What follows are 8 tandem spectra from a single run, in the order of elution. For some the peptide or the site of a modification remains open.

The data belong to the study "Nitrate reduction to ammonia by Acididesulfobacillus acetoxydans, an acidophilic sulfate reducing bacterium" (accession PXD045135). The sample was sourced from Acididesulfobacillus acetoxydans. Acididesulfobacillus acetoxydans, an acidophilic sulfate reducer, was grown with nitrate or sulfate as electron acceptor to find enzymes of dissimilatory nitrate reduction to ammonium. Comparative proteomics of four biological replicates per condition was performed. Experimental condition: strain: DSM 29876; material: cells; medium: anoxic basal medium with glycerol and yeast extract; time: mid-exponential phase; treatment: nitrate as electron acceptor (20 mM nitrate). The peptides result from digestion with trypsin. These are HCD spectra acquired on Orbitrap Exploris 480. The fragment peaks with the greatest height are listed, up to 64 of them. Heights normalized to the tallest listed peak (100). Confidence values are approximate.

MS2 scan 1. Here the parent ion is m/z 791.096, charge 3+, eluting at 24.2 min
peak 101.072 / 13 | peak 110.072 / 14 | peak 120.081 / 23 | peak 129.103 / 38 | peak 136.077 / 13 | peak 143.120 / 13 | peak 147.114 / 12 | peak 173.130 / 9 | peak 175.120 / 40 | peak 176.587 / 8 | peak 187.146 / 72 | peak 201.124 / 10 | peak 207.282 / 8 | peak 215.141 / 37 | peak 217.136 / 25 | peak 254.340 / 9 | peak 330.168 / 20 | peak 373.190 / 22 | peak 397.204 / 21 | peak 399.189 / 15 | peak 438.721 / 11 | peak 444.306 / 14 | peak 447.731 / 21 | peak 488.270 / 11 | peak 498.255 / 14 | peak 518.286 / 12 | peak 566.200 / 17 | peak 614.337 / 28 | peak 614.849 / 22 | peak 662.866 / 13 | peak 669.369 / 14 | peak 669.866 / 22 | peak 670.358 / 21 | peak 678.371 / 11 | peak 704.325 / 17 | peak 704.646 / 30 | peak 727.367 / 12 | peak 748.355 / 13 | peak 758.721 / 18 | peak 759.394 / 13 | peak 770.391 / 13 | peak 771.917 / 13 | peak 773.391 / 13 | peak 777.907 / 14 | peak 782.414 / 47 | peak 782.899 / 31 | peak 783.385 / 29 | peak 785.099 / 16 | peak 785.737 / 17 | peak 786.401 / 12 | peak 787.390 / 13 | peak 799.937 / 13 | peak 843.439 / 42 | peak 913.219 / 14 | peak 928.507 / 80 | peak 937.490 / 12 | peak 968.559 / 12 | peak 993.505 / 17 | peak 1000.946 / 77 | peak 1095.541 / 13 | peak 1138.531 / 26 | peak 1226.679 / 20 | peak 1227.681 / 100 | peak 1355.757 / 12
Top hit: TLDSVGLSGSVQPSN(deam)GNKEVLIR (0.60); alternatively TLDSVGLSGSVQPSNGN(deam)KEVLIR (0.15)
These differ only in where the modification sits.
Fragment assignments for the leading candidate: Imm-Q = 101.072; y1 = 175.120; a2 = 187.146; b2 = 215.141; b3 = 330.168; b4-H2O = 399.189; b5-H2O = 498.255; y11 2+ = 614.337; y12-H2O 2+ = 669.369; y12-NH3 2+ = 669.866; y12 2+ = 678.371; b8 = 773.391; p-H2O 3+ = 785.099; y15 2+ = 799.937; y16 2+ = 843.439; y18 2+ = 928.507; y11 = 1227.681; y12 = 1355.757

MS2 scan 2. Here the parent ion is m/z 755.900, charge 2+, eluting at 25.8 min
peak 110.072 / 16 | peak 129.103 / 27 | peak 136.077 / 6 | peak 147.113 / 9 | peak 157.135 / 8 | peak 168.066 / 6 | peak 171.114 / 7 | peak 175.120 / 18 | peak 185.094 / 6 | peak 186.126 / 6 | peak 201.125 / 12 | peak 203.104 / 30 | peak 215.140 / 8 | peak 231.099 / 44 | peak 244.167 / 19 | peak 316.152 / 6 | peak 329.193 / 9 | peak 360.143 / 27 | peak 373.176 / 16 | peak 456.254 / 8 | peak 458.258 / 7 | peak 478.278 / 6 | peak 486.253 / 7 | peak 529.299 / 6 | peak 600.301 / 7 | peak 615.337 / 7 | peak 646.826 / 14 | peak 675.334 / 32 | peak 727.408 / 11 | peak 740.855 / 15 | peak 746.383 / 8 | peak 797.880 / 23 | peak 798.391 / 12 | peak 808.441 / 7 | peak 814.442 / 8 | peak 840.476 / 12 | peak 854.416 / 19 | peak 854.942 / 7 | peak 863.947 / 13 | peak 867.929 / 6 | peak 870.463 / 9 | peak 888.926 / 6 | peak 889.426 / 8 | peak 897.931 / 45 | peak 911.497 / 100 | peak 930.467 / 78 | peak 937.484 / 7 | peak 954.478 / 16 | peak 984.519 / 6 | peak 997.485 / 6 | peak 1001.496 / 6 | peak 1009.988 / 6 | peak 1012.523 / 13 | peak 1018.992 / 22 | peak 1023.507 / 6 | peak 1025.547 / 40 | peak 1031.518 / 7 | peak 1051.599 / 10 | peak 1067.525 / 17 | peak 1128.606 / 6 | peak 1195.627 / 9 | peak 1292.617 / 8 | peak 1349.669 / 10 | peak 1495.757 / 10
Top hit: SDLGLNPSSD(-h2o)GVVIR (0.40); alternatively SDLGLNPSS(-h2o)DGVVIR (0.40); alternatively SDLGLNPS(-h2o)SDGVVIR (0.05)
These differ only in where the modification sits.
Organism: Acididesulfobacillus acetoxydans
Fragment assignments for the leading candidate: y1 = 175.120; b3 = 316.152; b4 = 373.176; y9 2+ = 456.254; b5 = 486.253; b6 = 600.301; y7 = 727.408; y8 = 814.442; y9 = 911.497; y10 = 1025.547; y12 = 1195.627

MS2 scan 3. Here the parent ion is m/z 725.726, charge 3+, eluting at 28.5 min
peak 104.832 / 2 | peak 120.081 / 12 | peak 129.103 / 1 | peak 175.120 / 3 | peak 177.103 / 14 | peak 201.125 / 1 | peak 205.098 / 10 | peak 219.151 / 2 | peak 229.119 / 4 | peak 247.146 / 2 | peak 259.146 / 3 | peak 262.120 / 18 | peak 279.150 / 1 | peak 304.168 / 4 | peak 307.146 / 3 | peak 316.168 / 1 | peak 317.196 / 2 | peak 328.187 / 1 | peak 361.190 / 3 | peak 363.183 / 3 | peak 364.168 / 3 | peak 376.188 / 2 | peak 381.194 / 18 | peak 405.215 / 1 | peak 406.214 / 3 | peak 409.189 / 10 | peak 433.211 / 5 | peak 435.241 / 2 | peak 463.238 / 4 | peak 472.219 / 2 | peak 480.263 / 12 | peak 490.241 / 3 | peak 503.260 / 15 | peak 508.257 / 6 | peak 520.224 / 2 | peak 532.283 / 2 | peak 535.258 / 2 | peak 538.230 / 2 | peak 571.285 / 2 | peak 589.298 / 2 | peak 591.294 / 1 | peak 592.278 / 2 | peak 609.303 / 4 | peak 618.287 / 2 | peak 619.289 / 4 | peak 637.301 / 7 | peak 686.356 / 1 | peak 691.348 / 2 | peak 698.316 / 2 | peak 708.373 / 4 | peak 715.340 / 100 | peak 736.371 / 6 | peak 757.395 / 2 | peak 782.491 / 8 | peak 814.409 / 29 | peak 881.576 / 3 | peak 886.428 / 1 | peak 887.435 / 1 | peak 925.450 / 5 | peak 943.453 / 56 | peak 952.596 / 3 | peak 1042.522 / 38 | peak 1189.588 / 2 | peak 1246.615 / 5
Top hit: LAPEHVLVLTSQEADADLPR selected as M+1 (0.50); alternatively ADALDEALVRPGRFDRM(ox)VK (0.10)
More than one sequence is compatible with the scan.
Fragment assignments for the leading candidate: y1 = 175.120; y6 = 686.356; y7 = 757.395; y8 = 886.428; y8 M+1 = 887.435

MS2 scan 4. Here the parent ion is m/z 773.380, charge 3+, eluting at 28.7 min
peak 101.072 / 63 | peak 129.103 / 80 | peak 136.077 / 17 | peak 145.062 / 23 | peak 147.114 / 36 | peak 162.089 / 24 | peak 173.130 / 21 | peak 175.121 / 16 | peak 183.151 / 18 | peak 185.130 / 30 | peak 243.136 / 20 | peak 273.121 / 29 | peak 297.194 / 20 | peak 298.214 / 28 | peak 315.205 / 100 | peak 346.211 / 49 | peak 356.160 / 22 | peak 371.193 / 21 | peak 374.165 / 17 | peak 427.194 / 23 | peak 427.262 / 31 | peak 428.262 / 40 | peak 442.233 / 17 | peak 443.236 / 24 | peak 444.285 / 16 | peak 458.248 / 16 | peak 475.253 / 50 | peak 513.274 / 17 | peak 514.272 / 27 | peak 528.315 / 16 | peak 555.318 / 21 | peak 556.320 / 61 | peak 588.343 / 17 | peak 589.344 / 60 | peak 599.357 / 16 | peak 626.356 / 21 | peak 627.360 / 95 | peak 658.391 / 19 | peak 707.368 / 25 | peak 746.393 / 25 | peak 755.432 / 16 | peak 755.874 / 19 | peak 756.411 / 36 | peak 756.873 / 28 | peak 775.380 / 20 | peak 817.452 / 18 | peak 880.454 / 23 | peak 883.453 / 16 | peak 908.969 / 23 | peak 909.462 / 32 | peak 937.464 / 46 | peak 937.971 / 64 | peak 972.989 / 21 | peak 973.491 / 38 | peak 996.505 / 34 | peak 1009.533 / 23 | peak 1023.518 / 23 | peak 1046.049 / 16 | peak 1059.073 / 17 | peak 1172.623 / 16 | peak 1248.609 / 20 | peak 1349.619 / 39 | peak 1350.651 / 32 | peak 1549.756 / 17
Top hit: SGQTAGGPITVTFW(diox)HSMGGVPAK (0.85)
Modified residues: dioxidation on W14; Molecular formula: C102H156N28O32S; Backbone bonds with an ion: 14 of 22; Organism: Acididesulfobacillus acetoxydans; Order taken from the database: S1-G2, P8-I9, T10-V11, F13-W14, S16-M17, G18-V20, P21-A22
Fragment assignments: Imm-Q = 101.072; y1-H2O = 129.103; b2 = 145.062; y1 = 147.114; b3 = 273.121; y3-H2O = 297.194; y3 = 315.205; b4-H2O = 356.160; b4 = 374.165; b5-H2O = 427.194; y9 2+ = 442.233; y6 = 528.315; y8 = 746.393; y14 2+ = 775.380; y16 2+ = 880.454; y9 = 883.453; y17 2+ = 908.969; y18 2+ = 937.464; y18 2+ M+1 = 937.971; y19 2+ = 972.989; y19 2+ M+1 = 973.491; y20 2+ = 1023.518; y11 = 1248.609; y12 = 1349.619; y14 = 1549.756

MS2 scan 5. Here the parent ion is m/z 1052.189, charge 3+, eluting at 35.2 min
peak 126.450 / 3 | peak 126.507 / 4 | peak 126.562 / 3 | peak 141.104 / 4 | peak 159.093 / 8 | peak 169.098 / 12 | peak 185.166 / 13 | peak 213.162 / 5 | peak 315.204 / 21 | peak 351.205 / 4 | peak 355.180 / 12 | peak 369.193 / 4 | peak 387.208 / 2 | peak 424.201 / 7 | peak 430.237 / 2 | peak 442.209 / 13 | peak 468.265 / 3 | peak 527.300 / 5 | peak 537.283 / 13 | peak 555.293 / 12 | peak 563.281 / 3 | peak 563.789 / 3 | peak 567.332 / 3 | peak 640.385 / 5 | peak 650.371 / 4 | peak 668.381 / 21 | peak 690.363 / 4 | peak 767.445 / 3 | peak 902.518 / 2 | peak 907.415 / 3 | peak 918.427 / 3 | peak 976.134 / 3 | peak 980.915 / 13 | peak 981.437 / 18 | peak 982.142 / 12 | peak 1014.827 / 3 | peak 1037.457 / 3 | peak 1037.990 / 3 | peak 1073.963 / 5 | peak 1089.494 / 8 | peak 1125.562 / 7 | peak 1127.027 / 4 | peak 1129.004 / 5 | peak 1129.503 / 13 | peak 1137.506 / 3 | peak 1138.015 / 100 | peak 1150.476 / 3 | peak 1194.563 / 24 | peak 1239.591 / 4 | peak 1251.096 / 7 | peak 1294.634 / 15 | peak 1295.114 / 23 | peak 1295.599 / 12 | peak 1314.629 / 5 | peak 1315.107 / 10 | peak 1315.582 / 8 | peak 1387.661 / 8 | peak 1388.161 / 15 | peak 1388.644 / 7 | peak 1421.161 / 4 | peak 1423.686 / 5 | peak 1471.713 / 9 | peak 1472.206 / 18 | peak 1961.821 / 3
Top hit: IVPAWSILPPNMPGYQENPSGYKYDPAK with a sodium ion in place of a proton (+21.982 Da); the site is not settled (0.40)
Fragment assignments: int. PA-CO = 141.104; Imm-W = 159.093; int. PA = 169.098; a2 = 185.166; b2 = 213.162; y3 = 315.204; int. PAW = 355.180; int. WSI-H2O = 369.193; int. WSI = 387.208; y4 = 430.237; int. PAWS = 442.209; int. PAWSI = 555.293; y10 2+ = 563.281; b5 = 567.332; int. PAWSIL = 668.381; b7 = 767.445; y16 2+ = 918.427; y19 2+ = 1089.494; y10 = 1125.562; y20-H2O 2+ = 1129.004; y20-NH3 2+ = 1129.503; y20 2+ = 1138.015; y21 2+ = 1194.563; y11 = 1239.591; y22 2+ = 1251.096; y23 2+ = 1294.634; y24 2+ = 1387.661; y24 2+ M+1 = 1388.161; y26 2+ = 1471.713; y26 2+ M+1 = 1472.206

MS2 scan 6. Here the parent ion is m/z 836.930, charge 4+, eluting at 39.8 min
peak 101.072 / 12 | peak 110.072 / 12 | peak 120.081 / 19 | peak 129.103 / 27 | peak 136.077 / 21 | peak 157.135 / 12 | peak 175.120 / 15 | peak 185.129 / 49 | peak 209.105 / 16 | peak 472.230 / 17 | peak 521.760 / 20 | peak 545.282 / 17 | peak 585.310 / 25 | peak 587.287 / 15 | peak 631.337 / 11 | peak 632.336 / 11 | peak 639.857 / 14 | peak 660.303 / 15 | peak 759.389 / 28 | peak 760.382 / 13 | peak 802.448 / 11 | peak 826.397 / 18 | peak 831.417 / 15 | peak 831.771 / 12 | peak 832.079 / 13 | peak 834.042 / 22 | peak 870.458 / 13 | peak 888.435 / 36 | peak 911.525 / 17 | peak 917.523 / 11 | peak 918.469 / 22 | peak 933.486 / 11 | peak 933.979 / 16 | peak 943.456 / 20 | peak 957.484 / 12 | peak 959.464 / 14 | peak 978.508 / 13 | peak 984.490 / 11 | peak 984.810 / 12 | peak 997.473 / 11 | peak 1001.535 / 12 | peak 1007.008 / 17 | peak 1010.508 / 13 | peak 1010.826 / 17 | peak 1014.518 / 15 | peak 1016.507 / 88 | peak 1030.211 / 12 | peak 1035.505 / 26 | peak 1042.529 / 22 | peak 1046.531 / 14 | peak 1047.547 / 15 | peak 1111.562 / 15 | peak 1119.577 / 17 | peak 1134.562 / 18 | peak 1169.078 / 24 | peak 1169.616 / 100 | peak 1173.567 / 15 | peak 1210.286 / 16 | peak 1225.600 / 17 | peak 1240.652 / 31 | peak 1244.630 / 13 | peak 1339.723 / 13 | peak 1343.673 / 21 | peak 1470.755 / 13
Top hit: IAIPSNGELLDAHFGRAQAFTVFEVDGNQAR selected as M+1 (0.50); alternatively IAIPSN(deam)GELLDAHFGRAQAFTVFEVDGNQAR (0.25)
Fragment assignments for the leading candidate: Imm-Q = 101.072; Imm-H = 110.072; Imm-F = 120.081; a2 = 157.135; y1 = 175.120; b2 = 185.129; y5 = 545.282; y6 = 660.303; y7 = 759.389; y8 = 888.435; y17 2+ = 933.486; y18 2+ = 1007.008; y9 = 1035.505; b20-NH3 2+ = 1046.531; y10 = 1134.562

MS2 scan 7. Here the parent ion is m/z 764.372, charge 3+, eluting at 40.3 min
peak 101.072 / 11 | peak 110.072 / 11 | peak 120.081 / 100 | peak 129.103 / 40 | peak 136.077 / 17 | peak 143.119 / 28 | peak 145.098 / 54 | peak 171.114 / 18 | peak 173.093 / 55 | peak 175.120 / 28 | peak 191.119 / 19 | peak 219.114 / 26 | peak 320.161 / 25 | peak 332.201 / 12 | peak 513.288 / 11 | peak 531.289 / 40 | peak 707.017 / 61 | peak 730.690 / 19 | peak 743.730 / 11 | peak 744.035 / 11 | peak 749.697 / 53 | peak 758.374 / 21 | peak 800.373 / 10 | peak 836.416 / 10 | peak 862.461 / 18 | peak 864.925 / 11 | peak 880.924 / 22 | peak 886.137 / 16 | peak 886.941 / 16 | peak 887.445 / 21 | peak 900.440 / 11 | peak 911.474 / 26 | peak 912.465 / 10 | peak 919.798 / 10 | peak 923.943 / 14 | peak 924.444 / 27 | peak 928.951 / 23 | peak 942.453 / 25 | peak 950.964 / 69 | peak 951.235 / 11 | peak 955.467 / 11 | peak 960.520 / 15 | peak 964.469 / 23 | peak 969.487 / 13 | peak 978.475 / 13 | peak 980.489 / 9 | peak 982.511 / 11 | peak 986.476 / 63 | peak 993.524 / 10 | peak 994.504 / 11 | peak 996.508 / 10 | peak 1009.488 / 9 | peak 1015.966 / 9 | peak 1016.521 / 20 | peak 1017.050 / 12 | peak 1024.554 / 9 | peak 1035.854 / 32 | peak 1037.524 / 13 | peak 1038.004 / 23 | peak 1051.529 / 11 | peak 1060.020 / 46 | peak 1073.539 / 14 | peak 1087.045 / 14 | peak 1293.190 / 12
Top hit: not identified

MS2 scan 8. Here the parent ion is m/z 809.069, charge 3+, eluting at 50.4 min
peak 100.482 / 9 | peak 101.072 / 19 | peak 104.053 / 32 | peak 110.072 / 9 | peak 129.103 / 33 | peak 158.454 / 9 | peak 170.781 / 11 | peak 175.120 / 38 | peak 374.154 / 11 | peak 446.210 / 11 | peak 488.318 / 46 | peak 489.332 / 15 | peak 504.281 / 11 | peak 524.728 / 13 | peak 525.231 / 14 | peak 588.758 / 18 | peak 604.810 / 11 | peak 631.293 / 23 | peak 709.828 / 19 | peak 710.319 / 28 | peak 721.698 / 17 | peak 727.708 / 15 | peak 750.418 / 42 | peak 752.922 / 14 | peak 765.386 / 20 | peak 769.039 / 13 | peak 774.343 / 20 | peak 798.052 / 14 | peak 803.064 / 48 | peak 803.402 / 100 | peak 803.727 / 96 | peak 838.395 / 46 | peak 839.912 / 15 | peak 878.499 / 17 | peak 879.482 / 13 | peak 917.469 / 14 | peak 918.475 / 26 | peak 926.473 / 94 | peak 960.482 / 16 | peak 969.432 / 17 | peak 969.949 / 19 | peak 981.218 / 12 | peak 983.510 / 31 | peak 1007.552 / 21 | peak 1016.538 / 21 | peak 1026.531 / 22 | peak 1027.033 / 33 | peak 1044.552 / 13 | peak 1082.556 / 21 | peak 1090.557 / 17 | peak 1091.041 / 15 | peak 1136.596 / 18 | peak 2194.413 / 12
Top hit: MNQSLPPLEQLEEKFDSLLR + a calcium ion in place of two protons (+37.947 Da) (site open) (0.40)
Fragment assignments: Imm-Q = 101.072; Imm-M = 104.053; y1 = 175.120; b3 = 374.154; y4 = 488.318; y8 2+ = 504.281; y6 = 750.418; y19 3+ = 765.386; p-H2O 3+ = 803.064; p-NH3 3+ = 803.402; b14 2+ = 838.395; y7 = 878.499; y15-H2O 2+ = 917.469; y15 2+ = 926.473; b16 2+ = 969.432; y8 = 1007.552; y17 2+ = 1026.531; y17 2+ M+1 = 1027.033; y18 2+ = 1090.557; y9 = 1136.596